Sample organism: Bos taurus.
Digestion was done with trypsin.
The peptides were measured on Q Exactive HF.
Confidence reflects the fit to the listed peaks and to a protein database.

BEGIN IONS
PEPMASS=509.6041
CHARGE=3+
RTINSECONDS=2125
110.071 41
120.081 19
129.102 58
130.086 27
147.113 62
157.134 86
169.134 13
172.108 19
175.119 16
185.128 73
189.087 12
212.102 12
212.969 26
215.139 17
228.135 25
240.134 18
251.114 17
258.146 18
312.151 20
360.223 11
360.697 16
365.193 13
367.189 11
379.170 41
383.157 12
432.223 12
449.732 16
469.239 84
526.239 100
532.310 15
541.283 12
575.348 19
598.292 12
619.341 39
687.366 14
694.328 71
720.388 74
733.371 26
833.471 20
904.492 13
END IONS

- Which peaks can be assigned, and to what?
  110.071 -> immonium H; 120.081 -> immonium F; 129.102 -> y1-H2O; 130.086 -> y1-NH3; 147.113 -> y1; 157.134 -> internal AL-CO; 185.128 -> internal AL; 189.087 -> internal TS; 215.139 -> internal LT; 251.114 -> b2; 258.146 -> y4-NH3(2+); 312.151 -> b5(2+); 360.697 -> y6(2+); 379.170 -> b3; 526.239 -> b4; 532.310 -> y4; 619.341 -> y5; 694.328 -> b6; 720.388 -> y6; 833.471 -> y7

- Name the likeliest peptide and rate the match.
  [+42.0106]-AHQFPALTSEQKK (99%)

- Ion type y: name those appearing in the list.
  y1, y4, y5, y6 and y7.

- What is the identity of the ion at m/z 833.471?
  m/z 833.471 = y7; the last 7 residues (LTSEQKK), charge 1+.